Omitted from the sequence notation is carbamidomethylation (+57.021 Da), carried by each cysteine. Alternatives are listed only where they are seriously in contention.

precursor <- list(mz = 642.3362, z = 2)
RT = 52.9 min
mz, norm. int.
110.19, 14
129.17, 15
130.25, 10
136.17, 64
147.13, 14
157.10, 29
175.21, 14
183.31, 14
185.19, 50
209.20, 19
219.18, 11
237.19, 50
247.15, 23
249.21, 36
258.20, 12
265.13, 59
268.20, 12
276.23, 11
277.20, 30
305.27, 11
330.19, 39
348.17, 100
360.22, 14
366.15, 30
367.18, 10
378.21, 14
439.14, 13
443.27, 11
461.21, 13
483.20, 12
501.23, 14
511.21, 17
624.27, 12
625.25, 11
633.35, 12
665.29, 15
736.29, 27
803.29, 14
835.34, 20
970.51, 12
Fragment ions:
y1 147.13
y3 305.27
y6 665.29
y7 736.29
y8 835.34
b2 185.19
y1-H2O 129.17
b3-H2O 268.20
a2 157.10
a3 258.20
parent-H2O²⁺ 633.35
Y immonium 136.17
Best candidate: IATYVAAW(diox)AASK - 0.85 or something else - 0.15
Elemental formula: C59H90N14O18
Calculated monoisotopic mass: 1282.6558 Da
Mass error: +1.6 ppm
Explained intensity: 31%
Cleavages seen: 6 of 11
From protein: Uncharacterized protein (SPN3US_0078, G5DEH1)
Taxon: Salmonella phage
Precursor neutral mass: 1282.658 Da
Order not shown by the fragments: I1-A2, T3-Y4, A7-A9, A10-S11

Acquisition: Sample organism: Salmonella phage SPN3US. Sample conditions: material: cells; medium: M9CA medium with glucose. Protease: trypsin. The experiment used Orbitrap Fusion Lumos as its mass spectrometer. Fragment m/z values are accurate only to about 0.5.